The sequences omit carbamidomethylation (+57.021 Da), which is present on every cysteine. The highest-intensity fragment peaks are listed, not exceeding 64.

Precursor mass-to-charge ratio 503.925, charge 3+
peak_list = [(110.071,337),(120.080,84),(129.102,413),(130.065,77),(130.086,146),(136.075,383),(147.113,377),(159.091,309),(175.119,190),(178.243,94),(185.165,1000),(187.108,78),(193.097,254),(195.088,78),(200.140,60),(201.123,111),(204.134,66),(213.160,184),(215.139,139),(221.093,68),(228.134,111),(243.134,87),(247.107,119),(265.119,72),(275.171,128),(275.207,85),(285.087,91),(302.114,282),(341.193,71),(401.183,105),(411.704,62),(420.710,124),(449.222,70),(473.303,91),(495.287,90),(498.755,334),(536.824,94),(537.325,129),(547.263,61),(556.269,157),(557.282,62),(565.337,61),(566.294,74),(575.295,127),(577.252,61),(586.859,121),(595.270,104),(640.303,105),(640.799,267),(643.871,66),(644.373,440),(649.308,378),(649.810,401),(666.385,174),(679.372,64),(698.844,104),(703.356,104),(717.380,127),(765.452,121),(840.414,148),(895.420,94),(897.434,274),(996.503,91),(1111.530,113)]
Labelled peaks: 147.113 is y1 +K; 341.193 is y3 +GH; 575.295 is y5 +AY; 703.356 is y6 +Q; 840.414 is y7 +H; 420.710 is y7++; 897.434 is y8 +G; 449.222 is y8++; 996.503 is y9 +V; 498.755 is y9++; 1111.530 is y10 +D; 556.269 is y10++; 649.308 is y11++ +W; 698.844 is y12++ +V; 213.160 is b2 +IV; 129.102 is y1-H2O; 130.086 is y1-NH3; 547.263 is y10-H2O++; 640.303 is y11-H2O++; 640.799 is y11-NH3++; 185.165 is a2; 193.097 is internal YG-CO; 195.088 is internal GH; 221.093 is internal YG; 302.114 is internal WD; 401.183 is internal VWD; 110.071 is imm(H); 136.075 is imm(Y); 159.091 is imm(W); 649.810 is y11++ iso1
Peptide call: IVWDVGHQAYGHK (confidence 99%)
Calculated mass: 1508.7524 Da | Explained intensity: 65% | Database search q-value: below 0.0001 | Observed mass: 1508.753 Da

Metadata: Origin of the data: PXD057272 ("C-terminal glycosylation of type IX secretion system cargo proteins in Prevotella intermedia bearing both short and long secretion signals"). Source organism: Prevotella intermedia ATCC 25611 = DSM 20706. The sample: strain: ATCC 25611; medium: brain-heart infusion and tryptic soy broth with hemin, vitamin K and cysteine; time: 24 h growth. The proteins were cleaved with trypsin. MS/MS acquired on Orbitrap Fusion Lumos.